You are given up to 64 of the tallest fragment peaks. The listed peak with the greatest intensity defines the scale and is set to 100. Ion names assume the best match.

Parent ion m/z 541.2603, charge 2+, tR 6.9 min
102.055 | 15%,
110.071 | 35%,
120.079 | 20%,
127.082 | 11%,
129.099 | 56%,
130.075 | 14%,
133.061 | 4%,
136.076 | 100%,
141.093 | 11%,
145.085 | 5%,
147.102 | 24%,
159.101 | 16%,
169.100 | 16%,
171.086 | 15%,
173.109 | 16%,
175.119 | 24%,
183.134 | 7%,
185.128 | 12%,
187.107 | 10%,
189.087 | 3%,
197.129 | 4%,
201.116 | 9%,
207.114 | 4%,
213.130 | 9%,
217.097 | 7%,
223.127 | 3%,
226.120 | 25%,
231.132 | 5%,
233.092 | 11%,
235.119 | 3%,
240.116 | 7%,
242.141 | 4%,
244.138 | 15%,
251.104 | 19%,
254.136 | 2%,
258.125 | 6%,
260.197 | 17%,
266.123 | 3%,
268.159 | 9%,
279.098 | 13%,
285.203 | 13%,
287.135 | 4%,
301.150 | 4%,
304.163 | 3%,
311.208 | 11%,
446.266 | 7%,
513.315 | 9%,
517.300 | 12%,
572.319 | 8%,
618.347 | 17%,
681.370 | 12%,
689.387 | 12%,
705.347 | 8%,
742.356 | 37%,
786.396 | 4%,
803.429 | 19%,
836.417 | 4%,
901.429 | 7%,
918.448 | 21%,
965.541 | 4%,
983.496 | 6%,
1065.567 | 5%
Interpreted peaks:
260.197  y2
446.266  y4
517.300  y5
618.347  y6
689.387  y7
803.429  y8
918.448  y9
279.098  b2
786.396  y8-NH3
901.429  y9-NH3
251.104  a2
287.135  internal NAT
136.076  immonium Y
Call: YDNATAADLK - high
PTMs: none
Intensity explained: 31%
Cleavages seen: 7 of 9
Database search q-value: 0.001
Precursor neutral mass: 1080.506 Da
Order taken from the database: A7-D8, L9-K10

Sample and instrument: The peptides result from digestion with trypsin.